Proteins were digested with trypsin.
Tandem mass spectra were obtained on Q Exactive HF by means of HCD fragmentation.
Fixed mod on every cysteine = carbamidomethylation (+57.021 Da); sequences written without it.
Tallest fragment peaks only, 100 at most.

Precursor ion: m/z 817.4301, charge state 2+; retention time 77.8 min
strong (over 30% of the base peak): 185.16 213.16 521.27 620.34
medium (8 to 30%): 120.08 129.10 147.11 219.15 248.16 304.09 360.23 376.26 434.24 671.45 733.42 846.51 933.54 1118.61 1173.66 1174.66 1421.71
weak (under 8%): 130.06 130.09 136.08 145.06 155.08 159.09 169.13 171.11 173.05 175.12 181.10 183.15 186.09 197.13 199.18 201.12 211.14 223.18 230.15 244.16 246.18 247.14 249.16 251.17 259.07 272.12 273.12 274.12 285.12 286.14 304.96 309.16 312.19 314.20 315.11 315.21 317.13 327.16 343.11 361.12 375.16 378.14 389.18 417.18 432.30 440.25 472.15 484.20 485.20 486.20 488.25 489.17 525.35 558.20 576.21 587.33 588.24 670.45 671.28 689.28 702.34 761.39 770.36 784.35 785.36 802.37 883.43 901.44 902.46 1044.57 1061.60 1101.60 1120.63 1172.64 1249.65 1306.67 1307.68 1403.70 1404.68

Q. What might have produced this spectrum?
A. LVN(deam)GMGQSLIVSWTK
Estimated confidence: 98%

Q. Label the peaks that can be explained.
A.
mz,ion
147.11,y1
248.16,y2
434.24,y3
521.27,y4
620.34,y5
733.42,y6
846.51,y7
933.54,y8
1061.60,y9
1118.61,y10
1249.65,y11
1306.67,y12
1421.71,y13
213.16,b2
901.44,b9
129.10,y1-H2O
130.09,y1-NH3
230.15,y2-H2O
1044.57,y9-NH3
1101.60,y10-NH3
1403.70,y13-H2O
1404.68,y13-NH3
702.34,y13-H2O^2
883.43,b9-H2O
185.16,a2
145.06,int N(deam)G-CO
173.05,int N(deam)G
186.09,int GQ
201.12,int SL
272.12,int VN(deam)G
273.12,int GQS
274.12,int SW
304.09,int N(deam)GM
314.20,int SLI
317.13,int MGQ
361.12,int N(deam)GMG
375.16,int SWT
159.09,immonium W
1307.68,y12 13C